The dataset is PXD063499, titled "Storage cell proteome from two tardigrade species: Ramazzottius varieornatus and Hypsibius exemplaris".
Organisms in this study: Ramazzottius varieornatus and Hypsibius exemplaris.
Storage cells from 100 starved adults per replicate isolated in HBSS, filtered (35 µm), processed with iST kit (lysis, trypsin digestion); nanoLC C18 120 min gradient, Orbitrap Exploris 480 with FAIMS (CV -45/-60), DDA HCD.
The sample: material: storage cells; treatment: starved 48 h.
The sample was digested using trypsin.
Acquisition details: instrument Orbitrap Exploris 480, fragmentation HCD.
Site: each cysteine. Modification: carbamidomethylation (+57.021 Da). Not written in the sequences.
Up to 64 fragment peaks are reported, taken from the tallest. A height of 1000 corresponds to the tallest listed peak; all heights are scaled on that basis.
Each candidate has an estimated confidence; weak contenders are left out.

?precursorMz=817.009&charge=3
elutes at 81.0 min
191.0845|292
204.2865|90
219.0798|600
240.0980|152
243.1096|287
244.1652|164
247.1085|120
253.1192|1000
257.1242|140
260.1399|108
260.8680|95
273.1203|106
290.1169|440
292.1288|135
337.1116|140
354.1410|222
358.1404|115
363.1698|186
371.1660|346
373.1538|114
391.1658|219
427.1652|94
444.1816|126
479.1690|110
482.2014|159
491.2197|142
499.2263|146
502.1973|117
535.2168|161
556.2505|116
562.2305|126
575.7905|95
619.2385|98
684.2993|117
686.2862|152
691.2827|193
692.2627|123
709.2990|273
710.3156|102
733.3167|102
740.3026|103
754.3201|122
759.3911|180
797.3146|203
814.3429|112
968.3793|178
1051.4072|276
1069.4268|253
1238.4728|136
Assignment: M(ox)AATGNFGSDTWGNSGQQNQQYA (confidence 90%)
Elemental formula: C101H145N31O39S
Theoretical neutral mass: 2448.0037 Da
Explained intensity: 59%
Backbone bonds with an ion: 8 of 22
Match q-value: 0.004
Peak annotations: a2 191.0845, b2 219.0798, internal-QN 243.1096, y2 253.1192, internal-QQ 257.1242, internal-TGN 273.1203, b3 290.1169, internal-QY 292.1288, y3-H2O 363.1698, internal-QQN 371.1660, b4-H2O 373.1538, b4 391.1658, internal-QQNQ 499.2263, b6 562.2305, b7-H2O 691.2827, b7 709.2990, b10 968.3793, b11-H2O 1051.4072, b11 1069.4268, b12-NH3 1238.4728